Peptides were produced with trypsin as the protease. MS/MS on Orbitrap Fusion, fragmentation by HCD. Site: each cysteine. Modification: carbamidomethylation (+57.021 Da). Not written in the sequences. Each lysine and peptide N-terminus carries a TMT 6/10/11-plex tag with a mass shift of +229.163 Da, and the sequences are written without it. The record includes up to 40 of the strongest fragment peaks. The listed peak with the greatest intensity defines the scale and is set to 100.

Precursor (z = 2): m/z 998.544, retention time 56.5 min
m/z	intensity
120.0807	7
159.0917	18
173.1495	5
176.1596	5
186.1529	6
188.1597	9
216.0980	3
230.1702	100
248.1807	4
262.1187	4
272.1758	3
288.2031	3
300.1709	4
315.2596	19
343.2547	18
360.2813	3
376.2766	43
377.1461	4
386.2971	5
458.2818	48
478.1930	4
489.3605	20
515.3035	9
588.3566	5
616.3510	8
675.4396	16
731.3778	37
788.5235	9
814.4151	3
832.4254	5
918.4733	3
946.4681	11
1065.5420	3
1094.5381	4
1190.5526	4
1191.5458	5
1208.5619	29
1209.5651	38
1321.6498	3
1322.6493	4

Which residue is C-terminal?
The residue is lysine (K).

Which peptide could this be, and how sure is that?
LDGTDTNFDIWIK, very high, 99%

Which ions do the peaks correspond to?
230.1702 intact tag, 458.2818 b2, 376.2766 y1, 1209.5651 b9+i, 731.3778 b5, 1208.5619 b9, 489.3605 y2, 315.2596 a1, 159.0917 W immonium, 343.2547 b1, 675.4396 y3, 946.4681 b7, 788.5235 y4, 515.3035 b3, 616.3510 b4, 120.0807 F immonium, 588.3566 a4, 1191.5458 b9-NH3, 832.4254 b6, 1322.6493 b10+i, 377.1461 internal NFD, 262.1187 internal NF, 478.1930 internal DTNF, 1190.5526 b9-H2O, 300.1709 internal IW, 272.1758 internal IW-CO, 918.4733 a7, 1321.6498 b10, 216.0980 internal TN, 814.4151 b6-H2O

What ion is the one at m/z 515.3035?
Ion b3 is the peak at m/z 515.3035: the first 3 residues (LDG), charge 1+.

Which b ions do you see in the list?
b1, b2, b3, b4, b5, b6, b7, b9 and b10.

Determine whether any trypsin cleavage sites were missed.
No missed cleavages.